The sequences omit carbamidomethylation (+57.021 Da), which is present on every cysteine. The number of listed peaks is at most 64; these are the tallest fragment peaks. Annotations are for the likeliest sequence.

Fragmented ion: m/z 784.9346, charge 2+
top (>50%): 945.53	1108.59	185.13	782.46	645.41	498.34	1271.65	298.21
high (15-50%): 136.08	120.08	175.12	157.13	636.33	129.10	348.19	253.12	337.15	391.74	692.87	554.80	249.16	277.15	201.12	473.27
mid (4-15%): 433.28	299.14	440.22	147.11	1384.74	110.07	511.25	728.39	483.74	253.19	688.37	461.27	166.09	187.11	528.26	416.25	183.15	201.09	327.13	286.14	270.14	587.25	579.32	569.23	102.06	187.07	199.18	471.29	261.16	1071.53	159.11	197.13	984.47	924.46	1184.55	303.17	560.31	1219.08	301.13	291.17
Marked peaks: imm(H) 110.07; imm(F) 120.08; imm(Y) 136.08; a2 157.13; y1 175.12; b2 185.13; internal LY-CO 249.16; internal LY 277.15; b3 298.21; internal YY-CO 299.14; internal YH 301.13; internal YY 327.13; internal ALY 348.19; y6 2+ 391.74; a4 433.28; internal LYY 440.22; b4 461.27; internal FPLL 471.29; y7 2+ 473.27; y4 498.34; internal ALYY 511.25; y8 2+ 554.80; y9 2+ 636.33; y5 645.41; y10 2+ 692.87; y11 2+ 728.39; y6 782.46; b7 924.46; y7 945.53; b8 1071.53; y8 1108.59; y9 1271.65; y10 1384.74
Matches:
  LALYYYHFPLLR (very strong, 99%)
PTMs: none; Molecular formula: C80H113N17O16; Error: -0.3 ppm; Share of listed intensity explained: 75%; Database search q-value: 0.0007; Residues the ladder does not order: P9-L11

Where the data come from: Proteolysis was carried out with trypsin.